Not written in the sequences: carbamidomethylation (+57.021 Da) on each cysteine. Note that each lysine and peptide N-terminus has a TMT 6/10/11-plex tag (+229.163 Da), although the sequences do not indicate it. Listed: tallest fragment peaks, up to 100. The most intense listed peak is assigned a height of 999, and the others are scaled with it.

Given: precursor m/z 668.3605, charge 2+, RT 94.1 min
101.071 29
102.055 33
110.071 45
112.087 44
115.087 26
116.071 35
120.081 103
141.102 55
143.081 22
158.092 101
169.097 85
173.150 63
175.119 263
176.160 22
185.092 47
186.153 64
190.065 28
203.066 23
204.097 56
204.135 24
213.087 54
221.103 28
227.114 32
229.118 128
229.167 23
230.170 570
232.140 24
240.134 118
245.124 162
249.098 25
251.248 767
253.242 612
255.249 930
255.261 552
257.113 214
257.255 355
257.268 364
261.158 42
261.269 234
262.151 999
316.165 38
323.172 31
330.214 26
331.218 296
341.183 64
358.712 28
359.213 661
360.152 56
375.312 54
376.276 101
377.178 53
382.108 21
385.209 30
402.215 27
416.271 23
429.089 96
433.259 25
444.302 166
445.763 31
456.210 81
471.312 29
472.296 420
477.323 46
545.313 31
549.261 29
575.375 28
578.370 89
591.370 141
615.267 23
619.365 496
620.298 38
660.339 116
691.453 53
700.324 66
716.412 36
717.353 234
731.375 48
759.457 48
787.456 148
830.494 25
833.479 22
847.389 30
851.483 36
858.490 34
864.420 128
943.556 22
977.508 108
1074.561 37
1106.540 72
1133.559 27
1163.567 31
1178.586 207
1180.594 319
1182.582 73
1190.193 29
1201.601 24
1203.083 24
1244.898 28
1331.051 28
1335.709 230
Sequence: EIFPAATDSR [very high, 99%]
Modified residues: only the fixed ones
Formula: C56[13C]4H95N14[15N]O19
Calculated monoisotopic mass: 1334.7033 Da
Error: +2.3 ppm
Share of listed intensity explained: 47%
Bonds covered: 9 of 9
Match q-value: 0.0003
Protein match: N-acyl-aliphatic-L-amino acid amidohydrolase (A0A3Q2D1Z6)
Location: 352-361
Species: Cyprinodon variegatus
Precursor neutral mass: 1334.706 Da
Order taken from the database: none
Fragment annotation: 102.055 [Imm-E]; 112.087 [Imm-R-NH3]; 120.081 [Imm-F]; 158.092 [y1-NH3]; 175.119 [y1]; 230.170 [cleaved tag]; 240.134 [internal PAA]; 245.124 [y2-NH3]; 262.151 [y2]; 316.165 [internal FPA]; 331.218 [a1]; 341.183 [internal PAAT]; 359.213 [b1]; 360.152 [y3-NH3]; 377.178 [y3]; 444.302 [a2]; 456.210 [internal PAATD]; 472.296 [b2]; 549.261 [y5]; 591.370 [a3]; 619.365 [b3]; 620.298 [y6]; 700.324 [y7-NH3]; 716.412 [b4]; 717.353 [y7]; 759.457 [a5]; 787.456 [b5]; 830.494 [a6]; 847.389 [y8-NH3]; 858.490 [b6]; 864.420 [y8]; 977.508 [y9]; 1074.561 [b8]; 1335.709 [parent]

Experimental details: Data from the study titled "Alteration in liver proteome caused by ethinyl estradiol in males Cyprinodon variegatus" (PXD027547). Source species: Cyprinodon variegatus. Conditions of this sample: run type: fraction series; material: liver; sex: male; TMT mix: 5 ethinyl estradiol 100 ng/L pools and 5 solvent control (DMSO) pools; time: 7 days exposure. The peptides come from proteins digested with trypsin. Note that the instrument was LTQ Orbitrap Elite.